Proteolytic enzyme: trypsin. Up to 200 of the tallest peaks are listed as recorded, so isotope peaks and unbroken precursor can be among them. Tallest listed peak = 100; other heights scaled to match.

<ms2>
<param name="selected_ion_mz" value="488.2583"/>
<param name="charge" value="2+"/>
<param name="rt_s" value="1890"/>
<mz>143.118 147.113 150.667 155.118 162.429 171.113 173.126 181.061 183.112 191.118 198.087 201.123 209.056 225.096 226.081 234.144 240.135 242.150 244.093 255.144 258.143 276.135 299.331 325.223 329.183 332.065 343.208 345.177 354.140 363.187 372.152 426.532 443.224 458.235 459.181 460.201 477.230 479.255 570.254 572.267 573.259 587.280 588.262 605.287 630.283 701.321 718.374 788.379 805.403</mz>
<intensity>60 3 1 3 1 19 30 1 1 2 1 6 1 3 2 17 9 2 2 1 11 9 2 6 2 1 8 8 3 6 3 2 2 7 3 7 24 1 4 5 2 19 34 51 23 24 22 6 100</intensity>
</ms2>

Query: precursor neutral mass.
Evaluating 2 × (m/z − 1.00728) gives 974.502 Da.

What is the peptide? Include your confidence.
- GLSIQNESK: near certain, 99%

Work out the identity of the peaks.
805.403 y7 | 143.118 a2 | 605.287 y5 | 588.262 y5-NH3 | 173.126 LS-CO internal | 477.230 y4 | 718.374 y6 | 171.113 b2 | 587.280 y5-H2O | 234.144 y2 | 258.143 b3 | 240.135 b3-H2O | 345.177 y3-H2O | 460.201 y4-NH3 | 363.187 y3 | 788.379 y7-NH3 | 201.123 LS internal | 372.152 QNE internal | 459.181 QNES internal | 147.113 y1 | 354.140 QNE-H2O internal | 226.081 NE-H2O internal | 329.183 SIQ internal | 244.093 NE internal | 242.150 IQ internal | 443.224 SIQN internal | 479.255 precursor-H2O²⁺ | 183.112 LS-H2O internal

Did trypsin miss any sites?
Zero.

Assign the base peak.
That peak, m/z 805.403, is y7: the last 7 residues (SIQNESK), charge 1+.

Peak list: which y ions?
y1, y2, y3, y4, y5, y6 and y7.